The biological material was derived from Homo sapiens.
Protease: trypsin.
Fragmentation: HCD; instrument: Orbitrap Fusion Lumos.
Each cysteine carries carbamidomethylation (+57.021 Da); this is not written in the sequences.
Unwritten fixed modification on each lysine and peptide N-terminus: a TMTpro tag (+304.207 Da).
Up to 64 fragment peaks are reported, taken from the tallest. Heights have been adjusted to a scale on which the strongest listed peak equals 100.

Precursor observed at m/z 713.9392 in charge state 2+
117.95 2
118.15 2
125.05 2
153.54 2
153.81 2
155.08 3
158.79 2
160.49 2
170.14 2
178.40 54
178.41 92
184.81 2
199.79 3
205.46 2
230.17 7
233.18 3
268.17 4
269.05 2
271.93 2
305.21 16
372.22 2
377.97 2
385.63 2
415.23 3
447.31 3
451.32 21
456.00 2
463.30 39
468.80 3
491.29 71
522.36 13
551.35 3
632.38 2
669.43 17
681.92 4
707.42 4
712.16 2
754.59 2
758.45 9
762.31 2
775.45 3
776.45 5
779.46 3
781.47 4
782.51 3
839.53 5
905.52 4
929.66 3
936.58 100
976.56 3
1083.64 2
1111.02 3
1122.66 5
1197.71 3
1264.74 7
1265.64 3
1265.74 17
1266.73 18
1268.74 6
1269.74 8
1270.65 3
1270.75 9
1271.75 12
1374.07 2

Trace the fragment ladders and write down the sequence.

A neutral mass of 1425.864 Da follows from the precursor at m/z 713.9392 with charge 2+.

y series read C-terminus first; origin at water plus a proton (19.018):
y1 451.32: +432.30 = K(+304.21)
y2 522.36: +71.04 = A
y3 669.43: +147.07 = F
y4 782.51: +113.08 = L/I
y5 839.53: +57.02 = G
y6 936.58: +97.05 = P
From the final y ion to the full peptide (MH+): 490.29 = W with the terminal +304.21

The b series goes from the N-terminus, and its starting value is a proton (1.007):
b1 491.29: +490.28 = W with the terminal +304.21
b? 758.45: +267.16 = residues not identified by this step
b? 905.52: +147.07 = F
b? 976.56: +71.04 = A
What remains between the final b ion and the whole peptide (MH+, less water)? 432.30 = K(+304.21)

Peptide matched to the spectrum: WPGLFAK, computed mass 1425.863 Da. The steps do not tell L from I, so the letters chosen there are not shown by the ladders.

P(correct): 99%
Peak assignments:
internal PG: 155.08
internal PGL: 268.17
intact tag: 305.21
internal PGLF: 415.23
y1: 451.32
a1: 463.30
y6++: 468.80
b1: 491.29
y2: 522.36
y3: 669.43
b4: 758.45
y4: 782.51
y5: 839.53
b5: 905.52
y6: 936.58
b6: 976.56